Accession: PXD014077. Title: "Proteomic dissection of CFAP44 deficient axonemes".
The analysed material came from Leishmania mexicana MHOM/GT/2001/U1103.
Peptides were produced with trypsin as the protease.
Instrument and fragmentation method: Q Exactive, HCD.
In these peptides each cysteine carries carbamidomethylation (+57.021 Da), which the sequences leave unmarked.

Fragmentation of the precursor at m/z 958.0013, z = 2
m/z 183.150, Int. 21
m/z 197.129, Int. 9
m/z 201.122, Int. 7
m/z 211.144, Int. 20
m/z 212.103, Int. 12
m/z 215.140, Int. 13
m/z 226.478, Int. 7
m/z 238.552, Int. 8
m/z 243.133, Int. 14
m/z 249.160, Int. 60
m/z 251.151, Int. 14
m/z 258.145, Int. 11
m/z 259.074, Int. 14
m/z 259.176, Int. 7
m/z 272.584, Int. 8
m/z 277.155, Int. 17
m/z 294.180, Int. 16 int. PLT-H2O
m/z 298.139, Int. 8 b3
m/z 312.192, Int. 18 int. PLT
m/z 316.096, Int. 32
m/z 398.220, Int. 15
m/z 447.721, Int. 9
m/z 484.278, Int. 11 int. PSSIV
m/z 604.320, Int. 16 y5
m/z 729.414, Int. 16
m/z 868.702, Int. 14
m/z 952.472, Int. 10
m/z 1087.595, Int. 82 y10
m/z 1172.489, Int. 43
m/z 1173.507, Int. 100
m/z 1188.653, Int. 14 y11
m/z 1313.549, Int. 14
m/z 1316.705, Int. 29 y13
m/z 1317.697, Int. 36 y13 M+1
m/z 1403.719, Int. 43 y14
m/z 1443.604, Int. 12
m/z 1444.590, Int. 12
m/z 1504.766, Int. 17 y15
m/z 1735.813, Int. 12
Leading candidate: EAPLTSGATPSSIVVLGCR
Reliability: very likely
Alternatives: none close
Molecular formula: C81H139N23O28S | Calculated mass: 1913.9881 Da | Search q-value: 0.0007 | Protein: Flagellar attachment zone protein 1 conserved domain-containing protein (LMXM_26_1960, E9AYH6) | Location: 13-31 | Order not fixed by the main ion series: E1-P3, G7-A8, P10-V14, V15-R19